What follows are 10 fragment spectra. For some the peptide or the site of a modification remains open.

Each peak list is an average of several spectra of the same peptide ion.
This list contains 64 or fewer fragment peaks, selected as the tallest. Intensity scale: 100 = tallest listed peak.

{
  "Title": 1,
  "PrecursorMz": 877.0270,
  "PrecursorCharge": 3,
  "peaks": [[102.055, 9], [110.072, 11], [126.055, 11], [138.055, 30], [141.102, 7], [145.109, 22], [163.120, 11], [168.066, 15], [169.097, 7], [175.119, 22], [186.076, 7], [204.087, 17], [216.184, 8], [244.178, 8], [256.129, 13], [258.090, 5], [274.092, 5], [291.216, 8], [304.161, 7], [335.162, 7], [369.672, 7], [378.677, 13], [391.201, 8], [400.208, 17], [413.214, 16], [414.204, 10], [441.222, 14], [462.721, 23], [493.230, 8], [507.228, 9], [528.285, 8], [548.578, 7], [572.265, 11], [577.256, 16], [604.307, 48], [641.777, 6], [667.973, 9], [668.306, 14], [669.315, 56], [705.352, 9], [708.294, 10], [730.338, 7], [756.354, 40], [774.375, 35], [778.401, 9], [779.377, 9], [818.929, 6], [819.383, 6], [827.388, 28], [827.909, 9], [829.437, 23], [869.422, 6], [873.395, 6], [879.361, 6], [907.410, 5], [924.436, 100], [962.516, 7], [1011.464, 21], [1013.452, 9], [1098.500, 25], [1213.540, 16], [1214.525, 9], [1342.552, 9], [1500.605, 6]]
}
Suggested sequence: [+144.1021]-VSTGDTS[+79.9663]PC[+57.0215]GTEDSSPASPMHER
Confidence in the match: confident
Could also be: n/a
Modified residues: an iTRAQ 4-plex tag on the N-terminus, phosphorylation on S7 and carbamidomethylation on C9; Molecular formula: C98[13C]3H162N30[15N]O45PS2; Matched intensity: 65%
Annotated peaks: 924.436 [y8], 669.315 [y5], 604.307 [b5], 756.354 [y6], 774.375 [b7-H3PO4], 827.388 [y7], 1098.500 [y10], 462.721 [y8^2+], 175.119 [y1], 145.109 [tag ion], 1011.464 [y9], 1213.540 [y11], 441.222 [y3], 256.129 [int SPA], 378.677 [y6^2+], 110.072 [H immonium], 572.265 [y4], 414.204 [y7^2+], 705.352 [b6], 1214.525 [y11 M+1], 1342.552 [y12], 102.055 [E immonium], 216.184 [a1], 244.178 [b1], 169.097 [int PA], 141.102 [int PA-CO], 304.161 [y2], 369.672 [y6-H2O^2+], 335.162 [y5^2+], 879.361 [y16^2+], 907.410 [y8-NH3], 258.090 [int PC[+57.0215]]

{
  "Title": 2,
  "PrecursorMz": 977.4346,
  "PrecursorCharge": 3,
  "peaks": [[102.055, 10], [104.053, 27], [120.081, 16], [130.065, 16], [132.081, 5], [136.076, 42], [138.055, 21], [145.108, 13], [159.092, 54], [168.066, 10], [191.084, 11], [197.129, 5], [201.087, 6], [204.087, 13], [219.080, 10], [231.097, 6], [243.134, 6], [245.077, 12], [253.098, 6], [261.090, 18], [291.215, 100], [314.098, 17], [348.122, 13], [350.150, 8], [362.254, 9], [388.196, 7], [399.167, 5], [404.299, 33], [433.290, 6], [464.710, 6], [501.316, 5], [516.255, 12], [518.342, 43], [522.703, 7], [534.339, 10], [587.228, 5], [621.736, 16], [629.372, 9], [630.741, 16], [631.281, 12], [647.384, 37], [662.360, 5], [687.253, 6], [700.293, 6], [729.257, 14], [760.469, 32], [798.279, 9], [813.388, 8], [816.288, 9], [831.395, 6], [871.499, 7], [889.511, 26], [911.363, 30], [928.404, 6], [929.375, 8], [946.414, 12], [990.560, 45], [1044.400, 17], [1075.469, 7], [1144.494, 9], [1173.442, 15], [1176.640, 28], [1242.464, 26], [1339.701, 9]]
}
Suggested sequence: [+144.1021]-SSS[+79.9663]QDSLDESMEAYWTELENIK[+144.1021]
Confidence in the match: tentative
Could also be: [+144.1021]-SS[+79.9663]SQDSLDESMEAYWTELENIK[+144.1021] [tentative]; [+144.1021]-S[+79.9663]SSQDSLDESMEAYWTELENIK[+144.1021] [doubtful]
These differ only in where the modification sits.
Annotated peaks under the best match: 291.215 [y1], 159.092 [W immonium], 990.560 [y7], 518.342 [y3], 136.076 [Y immonium], 647.384 [y4], 404.299 [y2], 760.469 [y5], 911.363 [b7-H2O], 1176.640 [y8], 104.053 [M immonium], 889.511 [y6], 1242.464 [b10-H2O], 261.090 [int ME], 1044.400 [b8], 1173.442 [b9], 729.257 [b5], 348.122 [int ESM], 145.108 [tag ion], 245.077 [int DE], 631.281 [b5-H3PO4], 516.255 [b4-H3PO4], 191.084 [int SM-CO], 219.080 [int SM], 102.055 [E immonium], 1339.701 [y9], 798.279 [b6-H2O], 629.372 [y4-H2O], 816.288 [b6], 350.150 [int YW], 929.375 [b7], 1075.469 [b9-H3PO4], 388.196 [b3-H3PO4], 871.499 [y6-H2O], 231.097 [int TE], 831.395 [b7-H3PO4], 243.134 [int EL], 201.087 [int EA], 501.316 [y3-NH3]

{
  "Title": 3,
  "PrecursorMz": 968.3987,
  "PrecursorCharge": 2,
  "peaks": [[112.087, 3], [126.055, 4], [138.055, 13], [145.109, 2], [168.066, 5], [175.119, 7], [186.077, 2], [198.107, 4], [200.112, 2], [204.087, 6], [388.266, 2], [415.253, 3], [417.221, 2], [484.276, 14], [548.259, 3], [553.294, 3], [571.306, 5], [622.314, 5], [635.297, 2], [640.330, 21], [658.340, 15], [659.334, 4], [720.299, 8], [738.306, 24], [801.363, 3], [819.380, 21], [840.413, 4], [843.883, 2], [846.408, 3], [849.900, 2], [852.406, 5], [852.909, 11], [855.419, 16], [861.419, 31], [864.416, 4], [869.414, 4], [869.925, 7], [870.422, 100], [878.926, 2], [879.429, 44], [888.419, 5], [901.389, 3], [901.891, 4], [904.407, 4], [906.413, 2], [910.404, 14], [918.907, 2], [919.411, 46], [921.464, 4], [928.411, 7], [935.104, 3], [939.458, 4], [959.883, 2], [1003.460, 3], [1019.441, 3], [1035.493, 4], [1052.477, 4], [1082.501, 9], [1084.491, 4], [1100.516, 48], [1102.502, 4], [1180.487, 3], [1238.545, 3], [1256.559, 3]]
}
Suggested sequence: [+144.1021]-RNS[+79.9663]SS[+79.9663]PPSPSSMNQR
Confidence in the match: leaning
Could also be: [+144.1021]-RNS[+79.9663]SSPPS[+79.9663]PSSMNQR [doubtful]; [+144.1021]-RNSS[+79.9663]S[+79.9663]PPSPSSMNQR [doubtful]
These differ only in where the modification sits.
Annotated peaks under the best match: 1100.516 [y10], 919.411 [precursor-H3PO4^2+], 738.306 [b5-H3PO4], 819.380 [y7], 484.276 [b3-H3PO4], 1082.501 [y10-H2O], 175.119 [y1], 571.306 [b4-H3PO4], 1019.441 [b8-H3PO4], 1256.559 [y12-H3PO4], 1003.460 [y9], 801.363 [y7-H2O], 112.087 [R-NH3 immonium], 548.259 [y4], 415.253 [b2], 959.883 [precursor-NH3^2+], 417.221 [y3], 906.413 [y8], 635.297 [y5], 145.109 [tag ion]

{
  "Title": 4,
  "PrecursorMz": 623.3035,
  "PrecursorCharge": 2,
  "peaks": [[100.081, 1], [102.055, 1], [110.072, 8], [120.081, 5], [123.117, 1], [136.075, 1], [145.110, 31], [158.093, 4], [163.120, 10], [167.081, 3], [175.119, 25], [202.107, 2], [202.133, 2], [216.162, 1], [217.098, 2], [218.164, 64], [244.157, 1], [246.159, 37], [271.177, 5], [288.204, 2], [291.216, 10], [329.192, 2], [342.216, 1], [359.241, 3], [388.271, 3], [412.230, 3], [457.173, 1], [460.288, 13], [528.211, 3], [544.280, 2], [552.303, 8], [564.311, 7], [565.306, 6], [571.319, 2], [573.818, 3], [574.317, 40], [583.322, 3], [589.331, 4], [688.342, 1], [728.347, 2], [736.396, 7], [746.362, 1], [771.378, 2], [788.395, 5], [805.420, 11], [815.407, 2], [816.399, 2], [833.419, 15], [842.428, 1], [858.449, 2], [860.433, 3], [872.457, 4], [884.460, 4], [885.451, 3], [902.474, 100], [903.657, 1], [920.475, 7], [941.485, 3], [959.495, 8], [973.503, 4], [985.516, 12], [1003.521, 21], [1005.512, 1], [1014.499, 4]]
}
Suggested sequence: [+144.1021]-TPS[+79.9663]FETALR
Confidence in the match: confident
Could also be: n/a
Modified residues: an iTRAQ 4-plex tag on the N-terminus and phosphorylation on S3; Molecular formula: C49[13C]3H85N13[15N]O19P; Matched intensity: 66%
Annotated peaks: 902.474 [y8-H3PO4], 218.164 [a1], 574.317 [precursor-H3PO4^2+], 246.159 [b1], 145.110 [tag ion], 175.119 [y1], 460.288 [y4], 805.420 [y7-H3PO4], 736.396 [y6], 120.081 [F immonium], 271.177 [y2-NH3], 589.331 [y5], 158.093 [y1-NH3], 412.230 [b3-H3PO4], 359.241 [y3], 860.433 [b7-H3PO4], 288.204 [y2], 571.319 [y5-H2O], 102.055 [E immonium], 342.216 [y3-NH3], 688.342 [b5-H3PO4]

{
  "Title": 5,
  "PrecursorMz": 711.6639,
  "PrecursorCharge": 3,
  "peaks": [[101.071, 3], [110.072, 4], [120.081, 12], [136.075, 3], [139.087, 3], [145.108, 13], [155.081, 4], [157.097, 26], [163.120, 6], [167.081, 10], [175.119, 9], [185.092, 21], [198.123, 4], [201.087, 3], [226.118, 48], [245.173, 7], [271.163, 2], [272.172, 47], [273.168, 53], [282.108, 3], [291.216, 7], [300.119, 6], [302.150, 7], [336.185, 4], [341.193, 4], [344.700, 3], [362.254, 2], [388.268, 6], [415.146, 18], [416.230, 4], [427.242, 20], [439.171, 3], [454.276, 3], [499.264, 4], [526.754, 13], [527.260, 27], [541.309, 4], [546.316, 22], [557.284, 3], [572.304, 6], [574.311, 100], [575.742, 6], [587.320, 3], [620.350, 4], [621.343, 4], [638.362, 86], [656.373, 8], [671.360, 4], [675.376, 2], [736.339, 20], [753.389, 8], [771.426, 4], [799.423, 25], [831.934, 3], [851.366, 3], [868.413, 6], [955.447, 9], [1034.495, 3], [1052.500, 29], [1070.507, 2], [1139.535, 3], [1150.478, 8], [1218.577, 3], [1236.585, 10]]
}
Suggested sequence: [+144.1021]-QPGFPQPSPSDDPSLS[+79.9663]PR
Confidence in the match: confident
Could also be: n/a
Modified residues: an iTRAQ 4-plex tag on the N-terminus and phosphorylation on S16; Molecular formula: C87[13C]3H138N24[15N]O33P; Matched intensity: 89%
Annotated peaks: 574.311 [b4], 638.362 [y6-H3PO4], 273.168 [b1], 226.118 [int PQ], 272.172 [y2], 1052.500 [y10-H3PO4], 527.260 [int PGFPQ], 157.097 [int PS-CO], 799.423 [b6], 546.316 [a4], 185.092 [int PS], 736.339 [y6], 427.242 [b3], 415.146 [int PSDD], 145.108 [tag ion], 526.754 [y10-H3PO4^2+], 120.081 [F immonium], 1236.585 [y12-H3PO4], 167.081 [int PS-H2O], 175.119 [y1], 955.447 [y9-H3PO4], 753.389 [y7-H3PO4], 1150.478 [y10], 245.173 [a1], 302.150 [int PGF], 300.119 [int PSD], 868.413 [y8-H3PO4], 575.742 [y10^2+], 155.081 [int PG], 198.123 [int PQ-CO], 541.309 [y5-H3PO4], 671.360 [b5], 341.193 [y3-H3PO4], 771.426 [a6], 282.108 [int PSD-H2O], 454.276 [y4-H3PO4], 439.171 [y3], 851.366 [y7], 101.071 [Q immonium], 557.284 [b4-NH3], 1139.535 [y11-H3PO4]

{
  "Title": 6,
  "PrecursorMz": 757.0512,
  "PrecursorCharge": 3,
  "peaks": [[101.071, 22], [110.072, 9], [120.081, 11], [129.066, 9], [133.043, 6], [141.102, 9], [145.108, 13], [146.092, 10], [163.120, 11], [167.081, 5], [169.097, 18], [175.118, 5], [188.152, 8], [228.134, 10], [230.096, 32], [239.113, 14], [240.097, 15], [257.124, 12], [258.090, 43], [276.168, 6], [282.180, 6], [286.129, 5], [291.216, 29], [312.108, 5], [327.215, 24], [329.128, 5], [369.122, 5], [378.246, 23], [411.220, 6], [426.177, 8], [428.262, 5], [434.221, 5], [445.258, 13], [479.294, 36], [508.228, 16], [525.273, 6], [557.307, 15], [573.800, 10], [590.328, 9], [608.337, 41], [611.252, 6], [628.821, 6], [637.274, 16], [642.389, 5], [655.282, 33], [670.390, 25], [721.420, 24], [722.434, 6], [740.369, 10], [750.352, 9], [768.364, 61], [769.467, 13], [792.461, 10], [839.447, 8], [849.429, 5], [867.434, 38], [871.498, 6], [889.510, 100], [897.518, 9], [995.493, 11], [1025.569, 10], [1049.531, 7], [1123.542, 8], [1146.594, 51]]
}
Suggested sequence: [+144.1021]-S[+79.9663]LTELVQQPC[+57.0215]PAIETSK[+144.1021]
Confidence in the match: confident
Could also be: n/a
Modified residues: an iTRAQ 4-plex tag on the N-terminus, phosphorylation on S1, carbamidomethylation on C10 and an iTRAQ 4-plex tag on K17; Molecular formula: C89[13C]6H162N23[15N]2O34PS; Matched intensity: 86%
Annotated peaks: 889.510 [y7], 768.364 [b5], 1146.594 [y9], 258.090 [int PC[+57.0215]], 608.337 [y4], 867.434 [b6], 479.294 [y3], 655.282 [b4], 230.096 [int PC[+57.0215]-CO], 291.216 [y1], 670.390 [b5-H3PO4], 327.215 [b2-H3PO4], 721.420 [y5], 378.246 [y2], 101.071 [Q immonium], 169.097 [int PA], 637.274 [b4-H2O], 508.228 [b3-H2O], 557.307 [b4-H3PO4], 145.108 [tag ion], 445.258 [y7^2+], 257.124 [int QQ], 995.493 [b7], 228.134 [int VQ], 573.800 [y9^2+], 1025.569 [b8-H3PO4], 792.461 [y6], 740.369 [a5], 897.518 [b7-H3PO4], 750.352 [b5-H2O], 590.328 [y4-H2O], 141.102 [int PA-CO], 426.177 [int PC[+57.0215]PA], 839.447 [a6], 1123.542 [b8], 1049.531 [y8], 722.434 [y5 M+1], 282.180 [int PAI], 133.043 [C(cam) immonium], 628.821 [y10-H2O^2+], 411.220 [int PAIE], 871.498 [y7-H2O], 525.273 [y8^2+], 849.429 [b6-H2O], 329.128 [int C[+57.0215]PA], 312.108 [b1], 428.262 [b3-H3PO4]

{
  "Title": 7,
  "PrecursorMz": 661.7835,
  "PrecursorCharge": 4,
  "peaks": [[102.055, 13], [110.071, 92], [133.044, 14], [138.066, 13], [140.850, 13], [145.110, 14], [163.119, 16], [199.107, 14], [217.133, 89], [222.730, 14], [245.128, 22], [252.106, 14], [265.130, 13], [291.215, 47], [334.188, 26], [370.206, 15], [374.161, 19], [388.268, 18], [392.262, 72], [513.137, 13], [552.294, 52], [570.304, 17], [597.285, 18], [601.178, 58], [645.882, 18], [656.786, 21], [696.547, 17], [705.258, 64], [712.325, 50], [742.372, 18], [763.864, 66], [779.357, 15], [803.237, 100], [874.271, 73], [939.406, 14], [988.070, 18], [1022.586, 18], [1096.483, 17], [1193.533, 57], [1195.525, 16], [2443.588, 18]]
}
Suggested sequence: [+144.1021]-S[+79.9663]C[+57.0215]ESDAPFPVHPGTPEC[+57.0215]C[+57.0215]TK[+144.1021]
Confidence in the match: fairly confident
Could also be: n/a
Modified residues: an iTRAQ 4-plex tag on the N-terminus, phosphorylation on S1, carbamidomethylation on C2, carbamidomethylation on C17, carbamidomethylation on C18 and an iTRAQ 4-plex tag on K20; Molecular formula: C102[13C]6H167N28[15N]2O39PS3; Matched intensity: 75%
Annotated peaks: 803.237 [b5], 110.071 [H immonium], 217.133 [int PF-CO], 874.271 [b6], 392.262 [y2], 763.864 [y12^2+], 705.258 [b5-H3PO4], 601.178 [b3], 1193.533 [y9], 552.294 [y3], 712.325 [y4], 291.215 [y1], 334.188 [int PVH], 245.128 [int PF], 374.161 [b2-H3PO4], 597.285 [y9^2+], 1096.483 [y8], 133.044 [C(cam) immonium], 199.107 [int TP], 145.110 [tag ion], 102.055 [E immonium]

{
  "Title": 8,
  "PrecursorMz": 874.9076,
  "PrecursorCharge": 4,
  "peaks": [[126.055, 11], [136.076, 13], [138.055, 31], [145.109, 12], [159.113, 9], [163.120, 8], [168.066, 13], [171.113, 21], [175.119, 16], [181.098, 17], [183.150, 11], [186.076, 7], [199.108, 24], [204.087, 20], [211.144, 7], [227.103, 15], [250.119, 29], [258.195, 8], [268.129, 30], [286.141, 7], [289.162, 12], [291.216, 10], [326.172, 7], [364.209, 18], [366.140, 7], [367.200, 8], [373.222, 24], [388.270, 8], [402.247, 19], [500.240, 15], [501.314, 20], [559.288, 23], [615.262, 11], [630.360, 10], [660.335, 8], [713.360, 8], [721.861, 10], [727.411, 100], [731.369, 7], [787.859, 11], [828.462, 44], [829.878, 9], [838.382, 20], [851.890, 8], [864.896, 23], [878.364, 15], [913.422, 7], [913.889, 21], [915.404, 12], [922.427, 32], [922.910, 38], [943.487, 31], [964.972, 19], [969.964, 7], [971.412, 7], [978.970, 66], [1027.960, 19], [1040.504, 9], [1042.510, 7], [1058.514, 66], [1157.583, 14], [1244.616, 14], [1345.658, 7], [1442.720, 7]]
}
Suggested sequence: [+144.1021]-LDGETAS[+79.9663]DSESRAETAPLPTSVDDTPEVLNR
Confidence in the match: tentative
Could also be: [+144.1021]-LDGETASDS[+79.9663]ESRAETAPLPTSVDDTPEVLNR [doubtful]; [+144.1021]-LDGETASDSES[+79.9663]RAETAPLPTSVDDTPEVLNR [doubtful]
These differ only in where the modification sits.
Annotated peaks under the best match: 727.411 [y6], 1058.514 [y9], 978.970 [b18-H3PO4^2+], 828.462 [y7], 922.427 [b17-H3PO4^2+], 943.487 [y8], 268.129 [int PTS-H2O], 199.108 [int PT], 373.222 [b2], 559.288 [b4], 913.889 [b16-H2O^2+], 171.113 [int PT-CO], 838.382 [b15-H3PO4^2+], 501.314 [y4], 1027.960 [b18^2+], 402.247 [y3], 364.209 [y6^2+], 181.098 [int PT-H2O], 175.119 [y1], 878.364 [b15-H2O^2+], 500.240 [int PTSVD], 227.103 [int PE], 1244.616 [y11], 1157.583 [y10], 145.109 [tag ion], 289.162 [y2], 183.150 [int PL-CO], 615.262 [int PTSVDD], 787.859 [b14-H3PO4^2+], 721.861 [y13^2+], 630.360 [y5], 1040.504 [y9-H2O], 258.195 [b1], 660.335 [b5], 713.360 [b6-H2O], 326.172 [int PEV], 286.141 [int PTS], 211.144 [int PL], 1345.658 [y12], 1442.720 [y13], 971.412 [b17^2+], 731.369 [b6]

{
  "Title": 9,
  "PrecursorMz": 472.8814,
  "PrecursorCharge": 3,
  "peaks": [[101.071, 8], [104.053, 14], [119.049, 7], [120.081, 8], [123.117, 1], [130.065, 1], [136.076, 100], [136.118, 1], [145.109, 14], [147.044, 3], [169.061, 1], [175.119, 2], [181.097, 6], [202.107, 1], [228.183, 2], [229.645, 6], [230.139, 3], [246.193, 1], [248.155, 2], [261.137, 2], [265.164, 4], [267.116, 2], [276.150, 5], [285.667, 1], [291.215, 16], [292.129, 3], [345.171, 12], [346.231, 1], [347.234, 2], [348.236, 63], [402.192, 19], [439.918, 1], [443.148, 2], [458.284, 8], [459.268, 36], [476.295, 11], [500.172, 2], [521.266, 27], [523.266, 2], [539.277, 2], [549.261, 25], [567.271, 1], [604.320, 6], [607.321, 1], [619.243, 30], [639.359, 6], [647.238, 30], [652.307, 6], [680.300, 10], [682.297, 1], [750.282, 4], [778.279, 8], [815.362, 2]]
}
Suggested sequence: [+144.1021]-MS[+79.9663]GFMYQGK[+144.1021]
Confidence in the match: confident
Could also be: n/a
Modified residues: an iTRAQ 4-plex tag on the N-terminus, phosphorylation on S2 and an iTRAQ 4-plex tag on K9; Molecular formula: C54[13C]6H94N13[15N]2O18PS2; Matched intensity: 82%
Annotated peaks: 136.076 [Y immonium], 348.236 [y2], 459.268 [y3-NH3], 647.238 [b4], 619.243 [a4], 549.261 [b4-H3PO4], 402.192 [b3-H3PO4], 291.215 [y1], 145.109 [tag ion], 104.053 [M immonium], 345.171 [b2-H3PO4], 476.295 [y3], 680.300 [b5-H3PO4], 120.081 [F immonium], 101.071 [Q immonium], 458.284 [y3-H2O], 778.279 [b5], 639.359 [y4], 276.150 [b1], 750.282 [a5], 230.139 [y3-NH3^2+], 292.129 [int YQ], 248.155 [a1], 443.148 [b2], 500.172 [b3]

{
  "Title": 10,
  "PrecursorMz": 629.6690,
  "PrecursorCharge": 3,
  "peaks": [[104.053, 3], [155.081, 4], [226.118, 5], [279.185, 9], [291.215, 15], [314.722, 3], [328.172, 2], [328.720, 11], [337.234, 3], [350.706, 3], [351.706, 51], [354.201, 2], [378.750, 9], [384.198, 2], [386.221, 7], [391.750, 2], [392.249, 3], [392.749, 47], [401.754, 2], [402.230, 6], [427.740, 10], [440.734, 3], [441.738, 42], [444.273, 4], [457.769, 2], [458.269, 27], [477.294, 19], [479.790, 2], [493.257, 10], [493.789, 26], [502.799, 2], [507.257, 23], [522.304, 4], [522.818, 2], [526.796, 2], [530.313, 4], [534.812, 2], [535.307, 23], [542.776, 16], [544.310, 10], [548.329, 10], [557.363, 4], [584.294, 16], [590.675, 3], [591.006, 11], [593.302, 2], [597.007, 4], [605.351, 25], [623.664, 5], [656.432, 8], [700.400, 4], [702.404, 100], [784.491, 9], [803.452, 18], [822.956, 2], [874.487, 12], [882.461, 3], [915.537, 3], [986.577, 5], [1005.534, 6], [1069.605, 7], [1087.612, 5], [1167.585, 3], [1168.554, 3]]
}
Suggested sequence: [+144.1021]-K[+144.1021]AS[+79.9663]VQMATPGAWK[+144.1021]
Confidence in the match: confident
Could also be: n/a
Modified residues: an iTRAQ 4-plex tag on the N-terminus, an iTRAQ 4-plex tag on K1, phosphorylation on S3 and an iTRAQ 4-plex tag on K13; Molecular formula: C73[13C]9H136N20[15N]3O23PS; Matched intensity: 80%
Annotated peaks: 702.404 [y5], 351.706 [y5^2+], 392.749 [b5-H3PO4^2+], 441.738 [b5^2+], 458.269 [b6-H3PO4^2+], 493.789 [b7-H3PO4^2+], 605.351 [y4], 507.257 [b6^2+], 477.294 [y2], 803.452 [y6], 584.294 [b8-H2O^2+], 542.776 [b7^2+], 291.215 [y1], 874.487 [y7], 328.720 [b4-H3PO4^2+], 548.329 [y3], 544.310 [b8-H3PO4^2+], 279.185 [b3-H3PO4^2+], 784.491 [b5-H3PO4], 656.432 [b4-H3PO4], 402.230 [y6^2+], 1005.534 [y8], 226.118 [int PGA], 623.664 [precursor-H2O^3+], 986.577 [b7-H3PO4], 1087.612 [b8-H3PO4], 155.081 [int PG], 557.363 [b3-H3PO4], 530.313 [y3-H2O], 597.007 [precursor-H3PO4^3+], 1167.585 [b8-H2O], 915.537 [b6-H3PO4], 104.053 [M immonium], 882.461 [b5], 328.172 [b3^2+], 593.302 [b8^2+]

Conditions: Biological source: Mus musculus. Dissociation method: HCD.